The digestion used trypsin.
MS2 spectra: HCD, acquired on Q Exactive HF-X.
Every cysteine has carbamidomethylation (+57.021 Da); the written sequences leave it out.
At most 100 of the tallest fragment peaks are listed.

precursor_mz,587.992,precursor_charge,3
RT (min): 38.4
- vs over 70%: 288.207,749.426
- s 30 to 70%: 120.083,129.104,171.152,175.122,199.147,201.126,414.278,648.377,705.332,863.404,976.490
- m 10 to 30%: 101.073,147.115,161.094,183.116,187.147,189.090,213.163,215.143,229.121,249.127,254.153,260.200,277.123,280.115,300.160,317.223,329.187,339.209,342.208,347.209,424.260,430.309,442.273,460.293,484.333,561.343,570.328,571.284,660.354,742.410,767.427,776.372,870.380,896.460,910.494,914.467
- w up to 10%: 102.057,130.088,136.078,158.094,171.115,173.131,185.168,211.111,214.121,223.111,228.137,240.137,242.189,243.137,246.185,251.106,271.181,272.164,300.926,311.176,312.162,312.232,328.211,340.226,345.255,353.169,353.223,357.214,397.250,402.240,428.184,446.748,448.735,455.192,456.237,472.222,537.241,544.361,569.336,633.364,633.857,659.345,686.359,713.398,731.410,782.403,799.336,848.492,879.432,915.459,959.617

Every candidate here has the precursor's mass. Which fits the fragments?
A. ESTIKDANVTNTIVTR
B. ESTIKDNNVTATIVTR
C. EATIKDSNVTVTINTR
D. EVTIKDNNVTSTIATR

D fits best. Matched ions (b and y): 1 for A, 1 for B, 2 for C and 11 for D.

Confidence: confident, 99%
Assignments:
175.122  y1
347.209  y3
460.293  y4
561.343  y5
648.377  y6
749.426  y7
848.492  y8
660.354  y12 2+
767.427  y14 2+
229.121  b2
914.467  b8
158.094  y1-NH3
731.410  y7-H2O
211.111  b2-H2O
312.162  b3-H2O
896.460  b8-H2O
448.735  b8-H2O 2+
102.057  a1
201.126  a2
472.222  int. KDNN
Likely also present: VVISAPASGDMK, 2+, precursor 587.82. Ions: y1 147.115, b2 199.147, b3 312.232, y5 537.241, y7 705.332, y8 776.372, y9 863.404, y10 976.490